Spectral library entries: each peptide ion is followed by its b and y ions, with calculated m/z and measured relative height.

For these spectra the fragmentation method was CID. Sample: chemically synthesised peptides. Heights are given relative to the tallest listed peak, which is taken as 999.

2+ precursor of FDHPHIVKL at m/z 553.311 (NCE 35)
* moz:260.1969 RelativeIntensity:250 assignment:y2
* moz:263.1026 RelativeIntensity:20 assignment:b2
* moz:353.7342 RelativeIntensity:50 assignment:y6^2
* moz:359.2653 RelativeIntensity:120 assignment:y3
* moz:374.1823 RelativeIntensity:40 assignment:b6^2
* moz:400.1616 RelativeIntensity:330 assignment:b3
* moz:422.2636 RelativeIntensity:799 assignment:y7^2
* moz:423.7165 RelativeIntensity:80 assignment:b7^2
* moz:472.3493 RelativeIntensity:100 assignment:y4
* moz:479.7771 RelativeIntensity:160 assignment:y8^2
* moz:487.7640 RelativeIntensity:999 assignment:b8^2
* moz:497.2143 RelativeIntensity:470 assignment:b4
* moz:609.4083 RelativeIntensity:80 assignment:y5
* moz:634.2732 RelativeIntensity:60 assignment:b5
* moz:706.4610 RelativeIntensity:539 assignment:y6
* moz:747.3573 RelativeIntensity:180 assignment:b6
* moz:843.5200 RelativeIntensity:30 assignment:y7
* moz:846.4257 RelativeIntensity:689 assignment:b7
* moz:958.5469 RelativeIntensity:10 assignment:y8
* moz:974.5207 RelativeIntensity:60 assignment:b8

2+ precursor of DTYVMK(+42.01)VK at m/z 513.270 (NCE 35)
* moz:147.1128 RelativeIntensity:40 assignment:y1
* moz:217.0819 RelativeIntensity:260 assignment:b2
* moz:246.1812 RelativeIntensity:100 assignment:y2
* moz:323.7014 RelativeIntensity:20 assignment:y5^2
* moz:380.1452 RelativeIntensity:270 assignment:b3
* moz:405.2331 RelativeIntensity:370 assignment:y6^2
* moz:416.2867 RelativeIntensity:270 assignment:y3
* moz:440.2177 RelativeIntensity:10 assignment:b7^2
* moz:455.7570 RelativeIntensity:40 assignment:y7^2
* moz:479.2137 RelativeIntensity:549 assignment:b4
* moz:547.3272 RelativeIntensity:999 assignment:y4
* moz:610.2542 RelativeIntensity:150 assignment:b5
* moz:646.3956 RelativeIntensity:829 assignment:y5
* moz:780.3597 RelativeIntensity:100 assignment:b6
* moz:809.4590 RelativeIntensity:899 assignment:y6
* moz:879.4280 RelativeIntensity:250 assignment:b7

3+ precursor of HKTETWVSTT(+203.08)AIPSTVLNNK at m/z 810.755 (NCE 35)
* moz:375.1987 RelativeIntensity:20 assignment:y3
* moz:436.7455 RelativeIntensity:130 assignment:y8^2
* moz:441.7271 RelativeIntensity:10 assignment:b7^2
* moz:488.2827 RelativeIntensity:30 assignment:y4
* moz:493.2875 RelativeIntensity:20 assignment:y9^2
* moz:535.7669 RelativeIntensity:10 assignment:b9^2
* moz:587.3511 RelativeIntensity:30 assignment:y5
* moz:680.8696 RelativeIntensity:20 assignment:y11^2
* moz:687.8304 RelativeIntensity:20 assignment:b10^2
* moz:688.3988 RelativeIntensity:40 assignment:y6
* moz:723.3490 RelativeIntensity:140 assignment:b11^2
* moz:731.3934 RelativeIntensity:120 assignment:y12^2
* moz:775.4308 RelativeIntensity:40 assignment:y7
* moz:779.8910 RelativeIntensity:490 assignment:b12^2
* moz:783.3784 RelativeIntensity:40 assignment:b6
* moz:872.4836 RelativeIntensity:999 assignment:y8
* moz:882.4468 RelativeIntensity:30 assignment:b7
* moz:969.4789 RelativeIntensity:20 assignment:b8
* moz:971.9915 RelativeIntensity:10 assignment:b16^2
* moz:985.5677 RelativeIntensity:170 assignment:y9
* moz:1028.5334 RelativeIntensity:20 assignment:b17^2
* moz:1056.6047 RelativeIntensity:110 assignment:y10
* moz:1085.5549 RelativeIntensity:30 assignment:b18^2
* moz:1558.7748 RelativeIntensity:30 assignment:b12

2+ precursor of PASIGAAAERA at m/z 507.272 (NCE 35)
* moz:169.0972 RelativeIntensity:110 assignment:b2
* moz:246.1561 RelativeIntensity:50 assignment:y2
* moz:256.1292 RelativeIntensity:140 assignment:b3
* moz:323.1694 RelativeIntensity:100 assignment:y7^2
* moz:369.2133 RelativeIntensity:130 assignment:b4
* moz:375.1987 RelativeIntensity:90 assignment:y3
* moz:379.7114 RelativeIntensity:30 assignment:y8^2
* moz:423.2274 RelativeIntensity:20 assignment:y9^2
* moz:426.2347 RelativeIntensity:100 assignment:b5
* moz:446.2358 RelativeIntensity:200 assignment:y4
* moz:458.7460 RelativeIntensity:50 assignment:y10^2
* moz:462.7485 RelativeIntensity:340 assignment:b10^2
* moz:497.2718 RelativeIntensity:400 assignment:b6
* moz:517.2729 RelativeIntensity:210 assignment:y5
* moz:568.3090 RelativeIntensity:60 assignment:b7
* moz:588.3100 RelativeIntensity:180 assignment:y6
* moz:639.3461 RelativeIntensity:40 assignment:b8
* moz:645.3315 RelativeIntensity:999 assignment:y7
* moz:758.4155 RelativeIntensity:160 assignment:y8
* moz:768.3887 RelativeIntensity:50 assignment:b9
* moz:845.4476 RelativeIntensity:440 assignment:y9
* moz:916.4847 RelativeIntensity:70 assignment:y10

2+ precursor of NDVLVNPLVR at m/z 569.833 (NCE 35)
* moz:175.1190 RelativeIntensity:20 assignment:y1
* moz:230.0771 RelativeIntensity:130 assignment:b2
* moz:274.1874 RelativeIntensity:20 assignment:y2
* moz:329.1456 RelativeIntensity:689 assignment:b3
* moz:442.2296 RelativeIntensity:470 assignment:b4
* moz:455.2976 RelativeIntensity:90 assignment:y8^2
* moz:484.3242 RelativeIntensity:200 assignment:y4
* moz:512.8111 RelativeIntensity:50 assignment:y9^2
* moz:541.2980 RelativeIntensity:440 assignment:b5
* moz:598.3671 RelativeIntensity:679 assignment:y5
* moz:655.3409 RelativeIntensity:100 assignment:b6
* moz:697.4355 RelativeIntensity:989 assignment:y6
* moz:810.5196 RelativeIntensity:999 assignment:y7
* moz:865.4778 RelativeIntensity:30 assignment:b8
* moz:909.5880 RelativeIntensity:190 assignment:y8
* moz:964.5462 RelativeIntensity:80 assignment:b9

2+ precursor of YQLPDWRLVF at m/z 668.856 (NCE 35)
* moz:265.1547 RelativeIntensity:30 assignment:y2
* moz:292.1292 RelativeIntensity:539 assignment:b2
* moz:360.7132 RelativeIntensity:10 assignment:y5^2
* moz:405.2133 RelativeIntensity:360 assignment:b3
* moz:466.7531 RelativeIntensity:20 assignment:y7^2
* moz:480.2403 RelativeIntensity:30 assignment:b7^2
* moz:502.2660 RelativeIntensity:20 assignment:b4
* moz:523.2951 RelativeIntensity:200 assignment:y8^2
* moz:534.3398 RelativeIntensity:60 assignment:y4
* moz:536.7823 RelativeIntensity:70 assignment:b8^2
* moz:586.3166 RelativeIntensity:999 assignment:b9^2
* moz:587.3244 RelativeIntensity:370 assignment:y9^2
* moz:617.2930 RelativeIntensity:80 assignment:b5
* moz:720.4191 RelativeIntensity:120 assignment:y5
* moz:803.3723 RelativeIntensity:40 assignment:b6
* moz:835.4461 RelativeIntensity:30 assignment:y6
* moz:932.4988 RelativeIntensity:989 assignment:y7
* moz:959.4734 RelativeIntensity:30 assignment:b7
* moz:1045.5829 RelativeIntensity:390 assignment:y8
* moz:1072.5575 RelativeIntensity:70 assignment:b8
* moz:1171.6259 RelativeIntensity:50 assignment:b9